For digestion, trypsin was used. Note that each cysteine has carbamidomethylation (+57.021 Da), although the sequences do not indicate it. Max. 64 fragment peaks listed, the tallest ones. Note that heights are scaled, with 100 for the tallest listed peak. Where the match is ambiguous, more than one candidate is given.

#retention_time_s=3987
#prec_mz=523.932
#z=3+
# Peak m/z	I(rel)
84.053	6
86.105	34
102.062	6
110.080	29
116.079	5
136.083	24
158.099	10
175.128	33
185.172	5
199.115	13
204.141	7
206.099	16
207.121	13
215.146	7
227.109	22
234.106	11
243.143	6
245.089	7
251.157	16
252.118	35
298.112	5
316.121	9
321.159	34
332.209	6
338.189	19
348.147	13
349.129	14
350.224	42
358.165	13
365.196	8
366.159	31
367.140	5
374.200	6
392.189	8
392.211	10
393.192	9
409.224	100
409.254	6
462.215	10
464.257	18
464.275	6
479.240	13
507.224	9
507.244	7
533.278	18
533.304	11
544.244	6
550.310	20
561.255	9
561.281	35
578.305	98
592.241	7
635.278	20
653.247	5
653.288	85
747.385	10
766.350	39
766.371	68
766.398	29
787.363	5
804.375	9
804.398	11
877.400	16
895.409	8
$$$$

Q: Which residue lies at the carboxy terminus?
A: The residue is arginine (R).

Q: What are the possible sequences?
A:
* VLHNNPELEDAYR [99%]

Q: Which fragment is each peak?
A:
- 409.224: y3
- 578.305: b5
- 653.288: y5
- 766.371: y6
- 350.224: b3
- 561.281: b5-NH3
- 321.159: y2-NH3
- 550.310: a5
- 635.278: y5-H2O
- 338.189: y2
- 464.257: b4
- 877.400: y7-H2O
- 804.398: b7
- 507.224: y4-NH3
- 895.409: y7
- 392.189: y3-NH3
- 332.209: b3-H2O
- 787.363: b7-NH3

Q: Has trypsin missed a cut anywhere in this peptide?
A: Zero missed sites.

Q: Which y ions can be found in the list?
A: y2, y3, y5, y6 and y7.